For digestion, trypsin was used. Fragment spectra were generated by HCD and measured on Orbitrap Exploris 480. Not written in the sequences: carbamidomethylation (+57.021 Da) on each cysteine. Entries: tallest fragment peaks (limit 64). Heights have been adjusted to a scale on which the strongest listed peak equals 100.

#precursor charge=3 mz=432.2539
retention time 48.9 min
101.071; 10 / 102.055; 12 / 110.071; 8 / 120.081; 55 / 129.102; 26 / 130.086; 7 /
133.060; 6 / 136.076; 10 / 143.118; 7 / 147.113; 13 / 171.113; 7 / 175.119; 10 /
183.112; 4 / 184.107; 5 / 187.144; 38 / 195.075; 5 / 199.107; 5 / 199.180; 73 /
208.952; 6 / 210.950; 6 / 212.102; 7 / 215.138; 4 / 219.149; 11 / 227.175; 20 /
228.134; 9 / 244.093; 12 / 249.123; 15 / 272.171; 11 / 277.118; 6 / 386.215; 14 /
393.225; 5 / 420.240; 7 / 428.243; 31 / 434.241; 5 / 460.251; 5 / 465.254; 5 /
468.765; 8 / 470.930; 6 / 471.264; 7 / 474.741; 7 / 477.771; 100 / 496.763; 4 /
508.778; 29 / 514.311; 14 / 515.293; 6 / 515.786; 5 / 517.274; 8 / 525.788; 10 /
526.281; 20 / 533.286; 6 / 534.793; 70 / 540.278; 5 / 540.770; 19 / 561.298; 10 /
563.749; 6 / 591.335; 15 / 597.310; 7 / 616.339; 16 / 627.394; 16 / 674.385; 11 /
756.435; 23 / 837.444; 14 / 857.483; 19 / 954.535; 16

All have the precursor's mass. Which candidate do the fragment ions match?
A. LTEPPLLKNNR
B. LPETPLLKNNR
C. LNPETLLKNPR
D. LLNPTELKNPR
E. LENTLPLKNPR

(D)

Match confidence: secure
Explained peaks:
- y1, 175.119
- y2, 272.171
- y3, 386.215
- y4, 514.311
- y5, 627.394
- y6, 756.435
- y7, 857.483
- y8, 954.535
- y8^2, 477.771
- y9^2, 534.793
- y10^2, 591.335
- b2, 227.175
- y7-H2O^2, 420.240
- y8-H2O^2, 468.765
- y9-H2O^2, 525.788
- y9-NH3^2, 526.281
- a2, 199.180
- internal PT-CO, 171.113
- internal NP-CO, 184.107
- internal PT, 199.107
- internal NP, 212.102
- internal LN, 228.134
- immonium E, 102.055